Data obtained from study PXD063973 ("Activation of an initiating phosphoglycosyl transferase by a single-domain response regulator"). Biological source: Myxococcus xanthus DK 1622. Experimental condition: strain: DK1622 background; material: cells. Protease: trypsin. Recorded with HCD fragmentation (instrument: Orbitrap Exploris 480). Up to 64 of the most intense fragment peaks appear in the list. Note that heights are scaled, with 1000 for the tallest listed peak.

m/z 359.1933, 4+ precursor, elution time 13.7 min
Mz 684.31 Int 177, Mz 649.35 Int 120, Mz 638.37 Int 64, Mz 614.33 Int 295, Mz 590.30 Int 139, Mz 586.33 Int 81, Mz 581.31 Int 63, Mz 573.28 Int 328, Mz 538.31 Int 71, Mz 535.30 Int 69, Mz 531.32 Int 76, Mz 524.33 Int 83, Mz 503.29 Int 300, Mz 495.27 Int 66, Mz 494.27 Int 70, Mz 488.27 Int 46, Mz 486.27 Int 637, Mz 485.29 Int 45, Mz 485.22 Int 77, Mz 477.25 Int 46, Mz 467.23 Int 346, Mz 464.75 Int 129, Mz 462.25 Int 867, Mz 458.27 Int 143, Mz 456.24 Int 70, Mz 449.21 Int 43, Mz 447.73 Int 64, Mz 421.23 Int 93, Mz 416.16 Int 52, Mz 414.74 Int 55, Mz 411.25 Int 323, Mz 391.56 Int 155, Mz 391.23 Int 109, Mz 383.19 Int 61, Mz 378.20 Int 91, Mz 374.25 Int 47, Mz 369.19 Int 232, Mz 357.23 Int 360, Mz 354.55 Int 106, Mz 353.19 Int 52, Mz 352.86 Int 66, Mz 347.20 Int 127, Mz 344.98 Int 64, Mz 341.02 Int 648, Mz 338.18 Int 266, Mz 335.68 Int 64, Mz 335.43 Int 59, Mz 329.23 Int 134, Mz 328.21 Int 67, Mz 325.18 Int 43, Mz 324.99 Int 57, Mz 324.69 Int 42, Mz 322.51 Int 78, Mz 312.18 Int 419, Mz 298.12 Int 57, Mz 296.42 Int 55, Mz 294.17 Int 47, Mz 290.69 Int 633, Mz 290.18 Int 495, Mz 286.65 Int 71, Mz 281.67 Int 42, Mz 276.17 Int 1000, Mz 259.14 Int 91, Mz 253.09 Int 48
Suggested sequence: DEQGRPLNIVHR
Certainty: highly likely
Modified residues: none
Precursor mass error: -6.6 ppm
Matched intensity: 10%
Backbone bonds with an ion: 5 of 11
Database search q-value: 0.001
Order not fixed by the main ion series: D1-Q3, G4-L7, H11-R12
Marked peaks: 294.17 = y2-H2O; 312.18 = y2; 354.55 = y9+++; 411.25 = y3; 524.33 = y4; 531.32 = y9++; 638.37 = y5